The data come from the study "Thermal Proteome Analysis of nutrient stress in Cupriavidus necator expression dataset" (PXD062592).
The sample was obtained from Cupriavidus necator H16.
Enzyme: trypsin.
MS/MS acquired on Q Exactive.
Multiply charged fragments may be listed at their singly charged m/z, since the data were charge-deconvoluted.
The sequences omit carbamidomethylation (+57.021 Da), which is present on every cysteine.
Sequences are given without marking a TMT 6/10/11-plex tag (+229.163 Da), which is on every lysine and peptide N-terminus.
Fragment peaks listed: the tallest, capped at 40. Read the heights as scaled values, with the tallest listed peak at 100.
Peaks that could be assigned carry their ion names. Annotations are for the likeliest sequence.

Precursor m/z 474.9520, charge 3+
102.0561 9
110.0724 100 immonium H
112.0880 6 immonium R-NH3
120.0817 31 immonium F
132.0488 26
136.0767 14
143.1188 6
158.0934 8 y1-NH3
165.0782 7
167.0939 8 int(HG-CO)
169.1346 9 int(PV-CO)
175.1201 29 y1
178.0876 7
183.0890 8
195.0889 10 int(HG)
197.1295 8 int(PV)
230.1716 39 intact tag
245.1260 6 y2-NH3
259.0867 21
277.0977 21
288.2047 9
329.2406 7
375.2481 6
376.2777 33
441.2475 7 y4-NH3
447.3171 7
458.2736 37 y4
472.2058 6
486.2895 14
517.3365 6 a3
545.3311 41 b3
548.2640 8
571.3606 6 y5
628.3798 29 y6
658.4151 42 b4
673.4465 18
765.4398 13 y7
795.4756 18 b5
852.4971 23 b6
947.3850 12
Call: PFALHGIPVSR, 0.99
Elemental formula: C64[13C]4H108N17[15N]O15
Precursor error: -0.3 ppm
Backbone bonds with an ion: 6 of 10
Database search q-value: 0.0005
Precursor neutral mass: 1421.834 Da
Order not fixed by the main ion series: P1-A3, P8-S10